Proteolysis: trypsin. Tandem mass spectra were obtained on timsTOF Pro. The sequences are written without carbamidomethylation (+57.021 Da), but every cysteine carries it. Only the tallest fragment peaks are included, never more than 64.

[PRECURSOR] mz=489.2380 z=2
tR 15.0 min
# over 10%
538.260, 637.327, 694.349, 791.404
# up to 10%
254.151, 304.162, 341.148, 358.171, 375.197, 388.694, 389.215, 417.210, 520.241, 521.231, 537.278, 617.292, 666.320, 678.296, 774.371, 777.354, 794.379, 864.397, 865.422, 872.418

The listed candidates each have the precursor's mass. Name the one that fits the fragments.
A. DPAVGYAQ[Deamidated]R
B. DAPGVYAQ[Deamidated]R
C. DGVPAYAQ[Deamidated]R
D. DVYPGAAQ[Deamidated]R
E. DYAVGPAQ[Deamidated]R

Answer: B
Looking at matched b and y ions, we get 4 for A, 7 for B, 3 for C, 2 for D and 2 for E.

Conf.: very high
Peaks accounted for: int(PGV) 254.151, y(2) 304.162, b(4) 341.148, y(3)-NH3 358.171, y(3) 375.197, int(PGVY) 417.210, y(4)-NH3 521.231, y(4) 538.260, int(PGVYAQ[Deamidated]) 617.292, y(5) 637.327, y(6) 694.349, y(7)-NH3 774.371, y(7) 791.404